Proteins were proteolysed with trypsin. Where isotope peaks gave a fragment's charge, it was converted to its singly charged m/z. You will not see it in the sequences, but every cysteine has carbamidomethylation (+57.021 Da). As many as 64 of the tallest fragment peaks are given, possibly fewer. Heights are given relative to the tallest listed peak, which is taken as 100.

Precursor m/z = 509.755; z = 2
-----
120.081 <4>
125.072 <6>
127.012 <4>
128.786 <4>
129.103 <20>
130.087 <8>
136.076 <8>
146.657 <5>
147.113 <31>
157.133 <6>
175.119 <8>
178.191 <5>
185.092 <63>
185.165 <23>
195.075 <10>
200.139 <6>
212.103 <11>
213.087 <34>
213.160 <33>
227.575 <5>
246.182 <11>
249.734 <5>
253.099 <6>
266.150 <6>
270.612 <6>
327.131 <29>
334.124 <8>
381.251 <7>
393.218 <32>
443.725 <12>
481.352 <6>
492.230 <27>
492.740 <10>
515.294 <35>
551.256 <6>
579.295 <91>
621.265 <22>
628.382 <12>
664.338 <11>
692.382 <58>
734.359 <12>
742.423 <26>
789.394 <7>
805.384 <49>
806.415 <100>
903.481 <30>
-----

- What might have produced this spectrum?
  - DPNLWM[+15.9949]VK (99%)

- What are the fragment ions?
  147.113: y1; 246.182: y2; 393.218: y3; 579.295: y4; 692.382: y5; 903.481: y7; 213.087: b2; 327.131: b3; 129.103: y1-18; 130.087: y1-17; 628.382: y5-64; 742.423: y6-64; 789.394: y6-17; 443.725: y7-17(2+); 195.075: b2-18; 185.092: a2; 212.103: internal PN; 334.124: internal WM[+15.9949]

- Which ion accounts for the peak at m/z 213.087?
  m/z 213.087 = b2; the first 2 residues (DP), charge 1+.

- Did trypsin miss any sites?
  No, none.